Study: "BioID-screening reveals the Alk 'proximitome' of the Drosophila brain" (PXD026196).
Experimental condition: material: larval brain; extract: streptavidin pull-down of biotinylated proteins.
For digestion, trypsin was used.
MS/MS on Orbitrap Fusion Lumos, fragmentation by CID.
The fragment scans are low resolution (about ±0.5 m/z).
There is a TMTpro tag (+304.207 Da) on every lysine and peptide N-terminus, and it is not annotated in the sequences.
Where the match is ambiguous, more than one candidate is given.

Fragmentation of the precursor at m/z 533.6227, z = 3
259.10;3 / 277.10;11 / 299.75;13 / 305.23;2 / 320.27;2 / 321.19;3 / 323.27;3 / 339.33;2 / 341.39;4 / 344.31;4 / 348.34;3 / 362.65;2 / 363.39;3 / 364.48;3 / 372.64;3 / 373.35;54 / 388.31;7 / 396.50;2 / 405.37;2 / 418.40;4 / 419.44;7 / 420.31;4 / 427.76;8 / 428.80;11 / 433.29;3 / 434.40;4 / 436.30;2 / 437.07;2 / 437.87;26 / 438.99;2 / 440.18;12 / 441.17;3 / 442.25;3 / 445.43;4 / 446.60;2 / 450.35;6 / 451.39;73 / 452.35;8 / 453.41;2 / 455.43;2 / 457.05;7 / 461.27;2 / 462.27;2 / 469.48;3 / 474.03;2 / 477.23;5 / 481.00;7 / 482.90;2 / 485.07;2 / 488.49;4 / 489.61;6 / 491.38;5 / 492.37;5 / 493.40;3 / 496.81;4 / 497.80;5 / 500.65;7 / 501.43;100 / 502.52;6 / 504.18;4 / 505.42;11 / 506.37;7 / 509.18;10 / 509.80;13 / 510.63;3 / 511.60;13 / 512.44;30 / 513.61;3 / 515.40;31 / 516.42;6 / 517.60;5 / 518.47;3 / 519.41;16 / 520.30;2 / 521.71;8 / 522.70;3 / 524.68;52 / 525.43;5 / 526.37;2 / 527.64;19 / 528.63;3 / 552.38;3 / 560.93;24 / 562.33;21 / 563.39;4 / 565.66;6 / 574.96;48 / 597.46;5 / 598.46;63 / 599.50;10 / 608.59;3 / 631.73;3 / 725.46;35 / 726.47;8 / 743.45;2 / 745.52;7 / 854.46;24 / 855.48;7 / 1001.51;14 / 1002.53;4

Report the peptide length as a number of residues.
Residue count: 7.

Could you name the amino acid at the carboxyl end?
Lysine, K.

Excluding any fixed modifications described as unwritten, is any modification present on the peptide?
Yes. On the peptide: oxidation on M5.

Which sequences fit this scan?
WAYEM(ox)FK (confidence 0.99)

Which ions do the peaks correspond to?
299.75 (y(2)++); 373.35 (y(3)++); 428.80 (y(4)-H2O++); 437.87 (y(4)++); 451.39 (y(1)); 452.35 (y(1) isotope); 491.38 (b(1)); 501.43 (b(5)++); 519.41 (y(5)++); 527.64 (precursor-H2O+++); 562.33 (b(2)); 563.39 (b(2) isotope); 574.96 (b(6)++); 598.46 (y(2)); 599.50 (y(2) isotope); 725.46 (b(3)); 726.47 (b(3) isotope); 745.52 (y(3)); 854.46 (b(4)); 855.48 (b(4) isotope); 1001.51 (b(5)); 1002.53 (b(5) isotope)

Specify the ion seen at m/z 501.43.
At m/z 501.43: b(5)++, corresponding to the first 5 residues (WAYEM), charge 2+.

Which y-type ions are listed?
y1, y2, y3, y4 and y5.

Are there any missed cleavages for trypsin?
No missed sites.